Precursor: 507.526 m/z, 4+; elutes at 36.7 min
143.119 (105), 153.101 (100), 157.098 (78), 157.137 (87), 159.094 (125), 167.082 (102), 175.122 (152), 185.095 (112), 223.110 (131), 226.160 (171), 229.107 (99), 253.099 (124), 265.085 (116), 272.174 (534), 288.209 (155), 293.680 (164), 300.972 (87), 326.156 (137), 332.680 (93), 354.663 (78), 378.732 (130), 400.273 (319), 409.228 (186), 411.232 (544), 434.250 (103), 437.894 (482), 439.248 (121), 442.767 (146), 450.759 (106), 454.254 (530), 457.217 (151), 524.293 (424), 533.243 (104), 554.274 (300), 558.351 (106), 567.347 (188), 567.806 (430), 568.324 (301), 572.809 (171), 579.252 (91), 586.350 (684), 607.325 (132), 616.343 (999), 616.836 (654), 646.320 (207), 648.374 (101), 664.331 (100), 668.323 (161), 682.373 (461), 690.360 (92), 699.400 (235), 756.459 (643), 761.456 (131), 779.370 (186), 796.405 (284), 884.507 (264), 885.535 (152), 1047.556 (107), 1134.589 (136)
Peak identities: 175.12 y1+; 272.17 y2+; 400.27 y3+; 586.35 y4+; 293.68 y4++; 756.46 y6+; 378.73 y6++; 884.51 y7+; 442.77 y7++; 1047.56 y8+; 524.29 y8++; 1134.59 y9+; 567.81 y9++; 616.34 y10++; 411.23 y10+++; 226.16 b2+; 454.25 b4+; 567.35 b5+; 682.37 b6+; 796.41 b7+; 434.25 y7-NH3++; 607.33 y10-H2O++; 153.10 b3-H2O++; 332.68 b6-H2O++; 779.37 b7-NH3+; 157.10 int. PS-CO; 167.08 int. PS-H2O; 185.10 int. PS; 326.16 int. PPM; 457.22 int. PMID; 533.24 int. PSYQG; 554.27 int. PPMID; 159.09 imm W
Best hit: KPPMIDNPSYQGIWKPR (confidence 99%)
Modifications: none | Formula: C93H143N25O24S | Theoretical neutral mass: 2026.0459 Da | Backbone bonds with an ion: 13 of 16 | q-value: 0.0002 | Protein match: Calnexin (CANX, P27824) | Species: Homo sapiens | Precursor neutral mass: 2026.075 Da

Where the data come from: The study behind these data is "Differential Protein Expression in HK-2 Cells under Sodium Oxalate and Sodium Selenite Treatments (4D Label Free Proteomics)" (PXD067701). Sample source (organism): Homo sapiens. Cleavage enzyme: trypsin. Recorded with HCD fragmentation (instrument: Q Exactive).